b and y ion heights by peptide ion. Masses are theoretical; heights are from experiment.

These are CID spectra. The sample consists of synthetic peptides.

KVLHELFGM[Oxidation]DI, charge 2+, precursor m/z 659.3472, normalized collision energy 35
228.171 20 b2
247.129 30 y2
341.255 90 b3
394.164 40 y3
451.186 150 y4
462.769 50 b8 2+
478.314 150 b4
489.223 20 y8 2+
536.286 240 b9 2+
545.766 140 y9 2+
593.800 999 b10 2+
595.300 290 y10 2+
598.254 220 y5
607.356 190 b5
711.338 90 y6
720.440 310 b6
840.381 100 y7
867.509 430 b7
924.530 70 b8
977.440 150 y8
1071.566 40 b9
1090.524 90 y9
1186.593 20 b10
1189.592 40 y10

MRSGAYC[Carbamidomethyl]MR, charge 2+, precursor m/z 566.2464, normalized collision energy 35
175.119 100 y1
216.605 20 b4 2+
288.149 180 b2
306.159 80 y2
315.130 10 y4 2+
333.655 30 b6 2+
375.181 40 b3
379.160 20 y6 2+
413.670 50 b7 2+
432.202 50 b4
466.190 240 y3
479.191 40 b8 2+
500.726 110 y8 2+
503.239 190 b5
629.253 240 y4
666.303 160 b6
700.291 70 y5
757.312 240 y6
826.333 330 b7
844.344 999 y7
957.374 200 b8

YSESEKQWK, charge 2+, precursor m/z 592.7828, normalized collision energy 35
251.103 135 b2
333.192 230 y2
359.698 58 y5 2+
362.661 173 b6 2+
380.145 77 b3
403.214 96 y6 2+
426.690 19 b7 2+
461.251 230 y3
467.177 58 b4
467.735 327 y7 2+
511.251 999 y8 2+
519.730 58 b8 2+
718.388 154 y5
724.315 77 b6
805.420 557 y6
852.373 192 b7
934.463 327 y7
1021.495 115 y8
1038.453 307 b8

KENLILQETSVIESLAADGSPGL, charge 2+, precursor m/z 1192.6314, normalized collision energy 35
372.188 20 b3
373.208 20 y4
430.230 20 y5
485.272 50 b4
545.257 80 y6
598.356 190 b5
616.294 150 y7
684.890 40 b12 2+
687.331 180 y8
711.440 260 b6
749.412 30 b13 2+
792.928 20 b14 2+
800.415 90 y9
839.499 200 b7
849.470 20 b15 2+
884.988 100 b16 2+
887.447 170 y10
920.507 60 b17 2+
968.541 200 b8
978.020 60 b18 2+
1006.531 50 b19 2+
1016.490 330 y11
1050.047 180 b20 2+
1069.589 250 b9
1098.573 50 b21 2+
1127.084 260 b22 2+
1129.573 549 y12
1156.621 250 b10
1228.642 30 y13
1255.689 999 b11
1315.674 70 y14
1368.773 599 b12
1416.722 60 y15
1497.816 330 b13
1545.764 80 y16
1584.848 120 b14
1673.823 110 y17
1697.932 290 b15
1768.969 270 b16
1786.907 100 y18
1840.006 170 b17
1899.991 20 y19
1955.033 140 b18

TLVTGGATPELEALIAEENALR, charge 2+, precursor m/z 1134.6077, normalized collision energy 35
473.283 60 y4
600.335 40 b7
602.326 110 y5
701.383 120 b8
731.368 170 y6
784.420 40 y14 2+
802.405 669 y7
898.973 20 y17 2+
915.489 280 y8
927.478 60 b10
978.008 70 y19 2+
1027.542 90 y20 2+
1028.573 170 y9
1040.562 60 b11
1084.084 20 y21 2+
1099.611 190 y10
1169.605 30 b12
1228.653 150 y11
1240.642 40 b13
1341.737 80 y12
1353.726 70 b14
1466.810 110 b15
1470.780 30 y13
1537.847 40 b16
1567.833 999 y14
1666.890 20 b17
1668.880 240 y15
1739.917 30 y16
1795.932 20 b18
1796.939 50 y17
1853.960 50 y18
1955.008 20 y19

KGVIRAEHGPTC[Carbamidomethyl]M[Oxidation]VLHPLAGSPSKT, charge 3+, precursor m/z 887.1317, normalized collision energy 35
313.211 114 b6 2+
429.240 29 y9 2+
432.245 86 y4
446.262 57 b8 2+
474.772 57 b9 2+
523.299 57 b10 2+
554.377 57 b5
573.823 114 b11 2+
576.299 114 y6
625.414 29 b6
647.336 143 y7
653.838 57 b12 2+
677.363 57 y13 2+
727.356 114 b13 2+
754.457 228 b7
757.379 57 y14 2+
760.420 86 y8
776.890 257 b14 2+
807.903 57 y15 2+
833.432 857 b15 2+
856.429 400 y16 2+
857.473 999 y9
891.516 143 b8
901.961 742 b16 2+
948.537 114 b9
950.488 57 b17 2+
953.469 114 y18 2+
994.532 371 y10
1007.030 228 b18 2+
1042.548 400 b19 2+
1071.059 314 b20 2+
1107.616 143 y11
1114.575 600 b21 2+
1131.560 29 y21 2+
1188.102 29 y22 2+
1206.684 228 y12
1237.636 57 y23 2+
1270.665 29 b24 2+

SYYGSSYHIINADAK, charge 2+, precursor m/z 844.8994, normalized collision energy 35
251.103 20 b2
333.177 60 y3
404.214 70 y4
414.166 30 b3
471.187 30 b4
518.257 270 y5
522.777 20 y9 2+
529.733 20 b9 2+
558.219 20 b5
566.293 20 y10 2+
609.809 50 y11 2+
631.341 390 y6
638.320 160 y12 2+
643.296 30 b11 2+
645.251 20 b6
719.852 999 y13 2+
736.328 30 b13 2+
744.425 290 y7
771.847 60 b14 2+
801.383 100 y14 2+
808.315 50 b7
881.484 500 y8
945.374 160 b8
1044.547 210 y9
1058.458 370 b9
1131.579 220 y10
1171.542 300 b10
1218.611 110 y11
1275.633 220 y12
1285.585 60 b11
1356.622 90 b12
1438.696 90 y13
1471.649 440 b13
1542.686 100 b14

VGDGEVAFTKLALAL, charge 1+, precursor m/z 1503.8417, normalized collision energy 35
557.257 10 b6
628.294 50 b7
729.487 40 y7
775.362 80 b8
876.410 90 b9
947.592 20 y9
1004.505 90 b10
1046.661 10 y10
1117.589 320 b11
1188.626 500 b12
1232.725 120 y12
1301.710 859 b13
1347.752 20 y13
1372.747 999 b14

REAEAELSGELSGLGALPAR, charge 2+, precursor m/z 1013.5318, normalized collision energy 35
286.151 26 b2
343.209 154 y3
357.188 77 b3
456.293 128 y4
486.231 384 b4
527.330 77 y5
557.268 128 b5
584.352 179 y6
636.807 26 b12 2+
665.318 51 b13 2+
686.310 666 b6
697.436 154 y7
721.860 51 b14 2+
754.457 256 y8
770.920 77 y16 2+
785.889 26 b16 2+
799.394 205 b7
835.441 102 y17 2+
841.489 282 y9
842.431 154 b17 2+
870.960 26 y18 2+
886.427 179 b8
926.476 102 b19 2+
943.448 154 b9
954.573 973 y10
1072.491 692 b10
1083.616 128 y11
1140.637 384 y12
1185.575 179 b11
1227.669 410 y13
1272.607 77 b12
1329.628 102 b13
1340.753 999 y14
1442.712 102 b14
1469.796 154 y15
1499.734 77 b15
1540.833 615 y16
1570.771 179 b16
1669.875 51 y17
1683.855 512 b17
1740.913 230 y18
1851.945 179 b19
1869.955 282 y19

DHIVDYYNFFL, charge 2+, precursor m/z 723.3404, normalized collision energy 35
253.093 10 b2
279.170 160 y2
366.177 20 b3
426.239 40 y3
465.246 40 b4
510.725 40 b8 2+
540.282 50 y4
580.273 90 b5
584.259 539 b9 2+
657.793 999 b10 2+
665.827 10 y10 2+
703.345 180 y5
743.336 110 b6
866.408 40 y6
906.399 140 b7
981.435 30 y7
1020.442 150 b8
1167.510 619 b9
1314.579 50 b10

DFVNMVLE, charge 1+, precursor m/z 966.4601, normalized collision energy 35
362.171 10 b3
476.214 20 b4
491.253 20 y4
605.296 40 y5
607.254 240 b5
704.365 50 y6
706.323 919 b6
819.407 999 b7
851.433 10 y7

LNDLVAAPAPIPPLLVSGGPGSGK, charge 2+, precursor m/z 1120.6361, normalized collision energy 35
343.161 10 b3
555.314 10 b5
559.283 30 y7
583.332 20 y13 2+
626.351 20 b6
646.315 50 y8
688.401 10 y15 2+
697.388 160 b7
745.384 30 y9
772.446 30 y17 2+
794.441 10 b8
807.964 20 y18 2+
843.483 20 y19 2+
858.468 30 y10
865.478 60 b9
949.559 20 y21 2+
1068.605 20 y12
1075.615 220 b11
1165.658 430 y13
1375.794 180 y15
1382.804 50 b14
1446.832 20 y16
1495.888 20 b15
1543.884 999 y17
1594.957 50 b16
1614.921 120 y18
1685.958 90 y19

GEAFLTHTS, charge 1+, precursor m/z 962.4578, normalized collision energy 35
344.156 90 y3
445.204 100 y4
558.288 80 y5
619.309 30 b6
705.357 80 y6
756.367 529 b7
776.394 180 y7
857.415 999 b8

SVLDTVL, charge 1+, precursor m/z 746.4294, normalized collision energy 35
415.219 40 b4
447.245 20 y4
516.266 110 b5
560.329 60 y5
615.335 999 b6
659.397 10 y6